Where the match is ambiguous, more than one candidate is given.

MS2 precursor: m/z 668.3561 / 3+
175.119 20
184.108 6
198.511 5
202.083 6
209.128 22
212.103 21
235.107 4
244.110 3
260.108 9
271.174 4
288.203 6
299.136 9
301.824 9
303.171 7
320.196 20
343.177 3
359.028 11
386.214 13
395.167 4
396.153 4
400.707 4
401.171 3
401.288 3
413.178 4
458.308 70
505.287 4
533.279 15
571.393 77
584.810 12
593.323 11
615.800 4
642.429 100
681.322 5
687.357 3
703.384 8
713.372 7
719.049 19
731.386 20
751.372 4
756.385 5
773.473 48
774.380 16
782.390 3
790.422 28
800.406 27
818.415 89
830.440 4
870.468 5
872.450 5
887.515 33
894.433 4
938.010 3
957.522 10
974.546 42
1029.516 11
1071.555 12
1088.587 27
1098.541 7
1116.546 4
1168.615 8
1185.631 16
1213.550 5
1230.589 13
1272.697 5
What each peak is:
- 175.119: y1 +R
- 288.203: y2 +L
- 401.288: y3 +L
- 458.308: y4 +G
- 571.393: y5 +L
- 642.429: y6 +A
- 773.473: y7 +M
- 887.515: y8 +N
- 974.546: y9 +S
- 1088.587: y10 +N
- 1185.631: y11 +P
- 593.323: y11^2+
- 1272.697: y12 +S
- 687.357: y13^2+ +T
- 938.010: y17^2+
- 386.214: b4
- 533.279: b5 +F
- 731.386: b7 +PT
- 818.415: b8 +S
- 1029.516: b10 +PN
- 1116.546: b11 +S
- 1230.589: b12 +N
- 615.800: b12^2+
- 681.322: b13^2+ +M
- 271.174: y2-17
- 957.522: y9-17
- 1071.555: y10-17
- 1168.615: y11-17
- 584.810: y11-17^2+
- 212.103: b3-18
- 713.372: b7-18
- 800.406: b8-18
- 400.707: b8-18^2+
- 1098.541: b11-18
- 1213.550: b12-17
- 505.287: a5
- 703.384: a7
- 790.422: a8
- 202.083: NS internal
- 299.136: SPN internal
- 413.178: PNSN internal
Possible sequences:
* GATRFPTSPNSNMALGLLR - confident, 99%
Monoisotopic mass: 2002.0418 Da | Error: +2.3 ppm | Bonds covered: 16 of 18 | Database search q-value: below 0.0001 | Species: Sordaria macrospora | Precursor neutral mass: 2002.046 Da | Order not fixed by the main ion series: G1-A2, T3-R4

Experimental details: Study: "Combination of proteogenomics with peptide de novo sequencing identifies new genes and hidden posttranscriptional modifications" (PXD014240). Origin (species): Sordaria macrospora. Sample details: strain: R19027 (wild type); genotype: wild type; genome: PRJNA391581; material: mycelium; time: 7 days; medium: BMM liquid medium; method: trypsin digestion, pH 8. Enzyme: trypsin.